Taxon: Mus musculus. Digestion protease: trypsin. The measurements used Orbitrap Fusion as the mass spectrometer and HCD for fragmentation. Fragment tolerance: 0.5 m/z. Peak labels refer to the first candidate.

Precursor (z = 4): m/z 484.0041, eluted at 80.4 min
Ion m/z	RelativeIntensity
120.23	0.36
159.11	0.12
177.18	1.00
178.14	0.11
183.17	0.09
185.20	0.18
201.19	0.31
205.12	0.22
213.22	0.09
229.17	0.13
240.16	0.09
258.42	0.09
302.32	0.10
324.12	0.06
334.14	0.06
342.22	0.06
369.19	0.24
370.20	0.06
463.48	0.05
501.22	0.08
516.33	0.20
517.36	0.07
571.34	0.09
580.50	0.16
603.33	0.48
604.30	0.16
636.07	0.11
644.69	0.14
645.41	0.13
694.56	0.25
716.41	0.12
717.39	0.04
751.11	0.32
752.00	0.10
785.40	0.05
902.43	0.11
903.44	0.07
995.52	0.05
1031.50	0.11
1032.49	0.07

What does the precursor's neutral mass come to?
The value is 1931.987 Da, the product of (m/z − 1.00728) and 4.

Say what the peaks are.
y3 +GHR: 369.19
y3++: 185.20
y5 +SF: 603.33
y5++: 302.32
y6 +L: 716.41
y7 +W: 902.43
y9++ +KE: 580.50
y10++ +E: 644.69
y11++ +V: 694.56
y11+++: 463.48
y12++ +L: 751.11
y12+++: 501.22
b2 +GF: 205.12
b3 +E: 334.14
b6 +VLV: 645.41
y10-H2O++: 636.07
a2: 177.18
y8 or b9: 1031.50
F immonium: 120.23
W immonium: 159.11
y3 M+1: 370.20
y5 M+1: 604.30
y6 M+1: 717.39
y7 M+1: 903.44

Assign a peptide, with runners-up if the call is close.
GFEVLVEKEWLSFGHR (0.99)

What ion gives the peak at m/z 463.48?
m/z 463.48 is identified as y11+++, representing the last 11 residues (VEKEWLSFGHR), charge 3+.

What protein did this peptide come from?
Phosphatidylinositol-3,5-bisphosphate 3-phosphatase MTMR2 (Mtmr2, Q9Z2D1), residues 444 to 459; it is shared, with other genes numbering 1.